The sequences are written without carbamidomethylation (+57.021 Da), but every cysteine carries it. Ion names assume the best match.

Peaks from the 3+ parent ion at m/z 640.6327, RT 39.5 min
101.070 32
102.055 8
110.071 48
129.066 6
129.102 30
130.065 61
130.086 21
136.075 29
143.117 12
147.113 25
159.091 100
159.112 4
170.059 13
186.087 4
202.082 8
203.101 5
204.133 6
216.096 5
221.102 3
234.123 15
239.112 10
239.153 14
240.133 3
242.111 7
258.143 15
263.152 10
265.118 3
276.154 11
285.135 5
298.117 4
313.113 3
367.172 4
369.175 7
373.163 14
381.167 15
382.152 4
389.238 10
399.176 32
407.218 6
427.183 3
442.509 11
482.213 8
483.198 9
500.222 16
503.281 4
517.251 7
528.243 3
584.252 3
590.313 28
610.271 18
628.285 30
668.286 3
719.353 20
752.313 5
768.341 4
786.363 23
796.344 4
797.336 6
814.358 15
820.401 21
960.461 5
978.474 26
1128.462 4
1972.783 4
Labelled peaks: 147.11 (y1), 276.15 (y2), 389.24 (y3), 503.28 (y4), 590.31 (y5), 719.35 (y6), 820.40 (y7), 978.47 (y9), 399.18 (b3), 500.22 (b4), 628.29 (b5), 814.36 (b6), 129.10 (y1-18), 130.09 (y1-17), 258.14 (y2-18), 960.46 (y9-18), 381.17 (b3-18), 382.15 (b3-17), 482.21 (b4-18), 483.20 (b4-17), 610.27 (b5-18), 796.34 (b6-18), 797.34 (b6-17), 234.12 (a2), 786.36 (a6), 186.09 (int QG), 202.08 (int SN), 203.10 (int TT), 221.10 (int HT-18), 239.11 (int HT), 285.14 (int FH), 367.17 (int HTQ), 101.07 (Q immonium), 102.06 (E immonium), 110.07 (H immonium), 159.09 (W immonium)
Top hit: NFHTQWQGTTESNLEK
Chance of being right: 0.99
PTMs: none
Calculated mass: 1918.8810 Da
Precursor mass error: -2.4 ppm
Matched intensity: 72%
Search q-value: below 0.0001
Neutral mass: 1918.876 Da

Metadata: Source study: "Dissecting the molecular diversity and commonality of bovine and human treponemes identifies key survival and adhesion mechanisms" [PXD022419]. Conditions of this sample: material: cell pellet. The sample was digested using trypsin. Acquisition was done on Q Exactive.